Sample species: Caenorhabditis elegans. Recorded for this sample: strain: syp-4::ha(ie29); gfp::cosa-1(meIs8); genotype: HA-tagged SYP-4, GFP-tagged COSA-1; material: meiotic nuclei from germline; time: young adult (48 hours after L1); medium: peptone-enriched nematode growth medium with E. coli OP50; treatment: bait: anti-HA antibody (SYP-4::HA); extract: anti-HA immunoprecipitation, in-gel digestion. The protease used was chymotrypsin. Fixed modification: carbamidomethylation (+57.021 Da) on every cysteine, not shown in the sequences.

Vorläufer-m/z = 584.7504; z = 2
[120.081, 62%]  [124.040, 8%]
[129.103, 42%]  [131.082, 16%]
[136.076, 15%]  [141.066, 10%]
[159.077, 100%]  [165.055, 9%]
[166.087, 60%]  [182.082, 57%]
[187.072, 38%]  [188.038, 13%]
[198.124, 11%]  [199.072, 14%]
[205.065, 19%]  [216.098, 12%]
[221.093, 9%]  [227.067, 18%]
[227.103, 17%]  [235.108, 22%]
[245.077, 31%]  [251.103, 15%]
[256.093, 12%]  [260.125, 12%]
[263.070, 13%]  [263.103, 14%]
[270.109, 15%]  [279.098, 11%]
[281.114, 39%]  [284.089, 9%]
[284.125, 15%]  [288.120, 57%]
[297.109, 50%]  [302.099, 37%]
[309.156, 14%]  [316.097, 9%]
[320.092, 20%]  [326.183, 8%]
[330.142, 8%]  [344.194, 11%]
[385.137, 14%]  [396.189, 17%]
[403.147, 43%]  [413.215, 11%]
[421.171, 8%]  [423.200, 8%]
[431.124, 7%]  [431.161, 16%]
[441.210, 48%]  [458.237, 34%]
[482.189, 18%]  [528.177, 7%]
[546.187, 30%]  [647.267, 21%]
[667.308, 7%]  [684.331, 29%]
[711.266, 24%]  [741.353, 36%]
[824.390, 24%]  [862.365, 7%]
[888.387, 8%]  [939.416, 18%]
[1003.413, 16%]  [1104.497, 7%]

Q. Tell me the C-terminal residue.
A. Phenylalanine, written F.

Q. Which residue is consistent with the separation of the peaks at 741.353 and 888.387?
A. The two peaks differ by 147.034; this matches methionine (M) with oxidation, residue mass 147.035.

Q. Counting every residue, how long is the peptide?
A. The peptide has 10 residues.

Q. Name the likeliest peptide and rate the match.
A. KSQNPEGM(+15.99)DF 99%

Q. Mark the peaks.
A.
mz,ion
120.081,imm F
166.087,y1
198.124,b2-H2O
263.103,y2-H2O
281.114,y2
284.125,int(PEG)
320.092,int(GM(+15.99)D)
326.183,b3-H2O
330.142,int(SQN)
344.194,b3
421.171,y4-CH4SO
431.161,int(PEGM(+15.99))
441.210,b4-NH3
458.237,b4
546.187,int(PEGM(+15.99)D)
647.267,y6-CH4SO
667.308,b6-NH3
684.331,b6
711.266,y6
741.353,b7
824.390,b8-CH4SO
888.387,b8
939.416,b9-CH4SO
1003.413,b9

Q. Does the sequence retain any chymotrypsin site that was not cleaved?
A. It has none.

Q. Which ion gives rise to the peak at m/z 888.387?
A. The m/z 888.387 peak is b8, meaning the first 8 residues (KSQNPEGM), charge 1+.

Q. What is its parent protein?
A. Uncharacterized protein R144.12 (R144.12, Q629J5), residues 136 to 145.

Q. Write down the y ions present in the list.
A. y1, y2 and y6.